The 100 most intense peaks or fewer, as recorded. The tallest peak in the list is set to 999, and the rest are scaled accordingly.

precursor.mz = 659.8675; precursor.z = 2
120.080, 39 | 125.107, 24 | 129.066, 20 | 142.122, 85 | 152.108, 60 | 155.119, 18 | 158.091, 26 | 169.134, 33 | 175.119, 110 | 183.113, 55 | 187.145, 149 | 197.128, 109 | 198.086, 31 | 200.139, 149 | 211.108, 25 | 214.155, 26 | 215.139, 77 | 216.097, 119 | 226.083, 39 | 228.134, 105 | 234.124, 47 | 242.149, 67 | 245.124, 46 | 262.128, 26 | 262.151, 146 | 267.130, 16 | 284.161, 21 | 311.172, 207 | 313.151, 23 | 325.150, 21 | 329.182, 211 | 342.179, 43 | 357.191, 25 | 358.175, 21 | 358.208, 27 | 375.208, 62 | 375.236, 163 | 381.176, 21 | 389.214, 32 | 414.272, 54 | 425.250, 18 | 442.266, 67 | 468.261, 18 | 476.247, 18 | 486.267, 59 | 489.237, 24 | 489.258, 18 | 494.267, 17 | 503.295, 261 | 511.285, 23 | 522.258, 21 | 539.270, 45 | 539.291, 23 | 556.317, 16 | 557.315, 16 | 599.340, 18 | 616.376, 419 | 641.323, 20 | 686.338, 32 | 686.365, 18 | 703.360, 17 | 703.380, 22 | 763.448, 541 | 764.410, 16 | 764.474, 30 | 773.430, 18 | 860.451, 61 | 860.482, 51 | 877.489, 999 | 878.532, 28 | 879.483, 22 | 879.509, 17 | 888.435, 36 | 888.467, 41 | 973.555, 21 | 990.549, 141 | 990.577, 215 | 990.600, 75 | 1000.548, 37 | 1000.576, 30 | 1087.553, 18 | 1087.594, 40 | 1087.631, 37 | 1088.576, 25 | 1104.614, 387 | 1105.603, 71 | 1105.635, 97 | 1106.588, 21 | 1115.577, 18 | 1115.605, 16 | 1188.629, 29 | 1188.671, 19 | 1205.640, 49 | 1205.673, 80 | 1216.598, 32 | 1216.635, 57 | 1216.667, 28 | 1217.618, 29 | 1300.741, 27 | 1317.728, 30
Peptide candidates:
* LTNLNFLQISR, high, 99%
Molecular formula: C59H99N17O17
Monoisotopic mass: 1317.7405 Da
Precursor mass error: -15.2 ppm
Matched intensity: 70%
Bond coverage: 10 of 10
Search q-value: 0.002
Protein match: Leucine-rich repeat-containing N-terminal plant-type domain-containing protein (Ahy_A06g026677, A0A445CLA4)
Location: 122-132
Observed mass: 1317.720 Da
Residues the ladder does not order: none
Peak assignments:
175.119,y1
262.151,y2
375.236,y3
503.295,y4
616.376,y5
763.448,y6
877.489,y7
990.577,y8
1104.614,y9
1205.673,y10
215.139,b2
329.182,b3
442.266,b4
556.317,b5
703.380,b6
158.091,y1-NH3
245.124,y2-NH3
358.208,y3-NH3
486.267,y4-NH3
860.451,y7-NH3
973.555,y8-NH3
1087.594,y9-NH3
1188.629,y10-NH3
197.128,b2-H2O
311.172,b3-H2O
539.291,b5-NH3
187.145,a2
414.272,a4
198.086,TN-H2O internal
200.139,NL-CO internal
214.155,LQ-CO internal
216.097,TN internal
228.134,NL internal
242.149,LQ internal
342.179,NLN internal

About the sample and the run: Biological source: Arachis hypogaea. Sample details: run type: fraction series; material: shell; extract: high-pH reversed-phase peptide fraction; itraq channels: mixed treatment conditions. Digested with trypsin. The experiment used TripleTOF 5600 as its mass spectrometer.